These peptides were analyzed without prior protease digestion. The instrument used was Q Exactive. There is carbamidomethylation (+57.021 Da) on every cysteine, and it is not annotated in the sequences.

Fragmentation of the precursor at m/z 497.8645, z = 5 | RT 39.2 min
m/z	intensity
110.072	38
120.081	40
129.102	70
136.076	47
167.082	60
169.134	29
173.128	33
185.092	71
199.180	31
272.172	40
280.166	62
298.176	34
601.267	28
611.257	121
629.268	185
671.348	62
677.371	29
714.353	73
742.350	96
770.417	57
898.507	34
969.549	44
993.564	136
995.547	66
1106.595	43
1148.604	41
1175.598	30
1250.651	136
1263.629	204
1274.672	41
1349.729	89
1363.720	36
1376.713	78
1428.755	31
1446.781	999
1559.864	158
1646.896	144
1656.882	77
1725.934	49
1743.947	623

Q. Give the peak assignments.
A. y2 +PR = 272.172, y6 = 671.348, y7 +V = 770.417, y8 +K = 898.507, y9 +A = 969.549, y10 +H = 1106.595, y12 +GS = 1250.651, y13 +V = 1349.729, y14 +P = 1446.781, y15 +L = 1559.864, y16 +S = 1646.896, y17 +P = 1743.947, b6 = 629.268, b7 +L = 742.350, y14-H2O = 1428.755, y17-H2O = 1725.934, b6-H2O = 611.257, a7 = 714.353, int. PS-H2O = 167.082, int. PS = 185.092, int. LPS-H2O = 280.166, int. LPS = 298.176, imm. H = 110.072, imm. F = 120.081

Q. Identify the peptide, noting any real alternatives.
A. EGHFSALPSLPVGSHAKVSSPQPR
Confidence: high, 99%
Close rivals: none close

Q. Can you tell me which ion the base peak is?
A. What appears at m/z 1446.781 is y14, namely the last 14 residues (PVGSHAKVSSPQPR), charge 1+.